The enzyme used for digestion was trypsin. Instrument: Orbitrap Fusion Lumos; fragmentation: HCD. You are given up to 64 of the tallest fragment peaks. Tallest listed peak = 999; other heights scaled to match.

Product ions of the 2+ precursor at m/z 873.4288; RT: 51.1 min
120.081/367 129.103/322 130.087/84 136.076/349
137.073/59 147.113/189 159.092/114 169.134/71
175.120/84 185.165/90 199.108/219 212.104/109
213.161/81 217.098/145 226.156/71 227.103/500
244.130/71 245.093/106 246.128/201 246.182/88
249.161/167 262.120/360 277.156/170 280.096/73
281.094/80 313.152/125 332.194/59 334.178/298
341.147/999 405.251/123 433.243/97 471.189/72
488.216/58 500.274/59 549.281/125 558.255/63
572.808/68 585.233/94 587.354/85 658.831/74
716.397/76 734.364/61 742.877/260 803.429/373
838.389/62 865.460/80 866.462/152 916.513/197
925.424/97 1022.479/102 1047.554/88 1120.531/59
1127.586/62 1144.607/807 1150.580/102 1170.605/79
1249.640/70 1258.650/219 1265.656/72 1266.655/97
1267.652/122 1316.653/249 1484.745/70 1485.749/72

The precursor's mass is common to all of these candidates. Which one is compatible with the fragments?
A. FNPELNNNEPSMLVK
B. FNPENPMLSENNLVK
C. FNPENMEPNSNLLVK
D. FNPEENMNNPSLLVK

Choose B, FNPENPMLSENNLVK. The number of matched b and y ions is 8 for A, 14 for B, 9 for C and 7 for D.

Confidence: very high, 99%
Explained peaks: imm(F) at 120.081, y1-H2O at 129.103, y1-NH3 at 130.087, y1 at 147.113, b2-NH3 at 245.093, y2 at 246.182, b2 at 262.120, internal NPE at 341.147, b4-NH3 at 471.189, b4 at 488.216, y10(2+) at 572.808, b5-NH3 at 585.233, y5 at 587.354, y6 at 716.397, y13-NH3(2+) at 734.364, y13(2+) at 742.877, y7 at 803.429, y8 at 916.513, b8-H2O at 925.424, y9 at 1047.554, y10-NH3 at 1127.586, y10 at 1144.607, y11 at 1258.650, y13 at 1484.745, y13 iso1 at 1485.749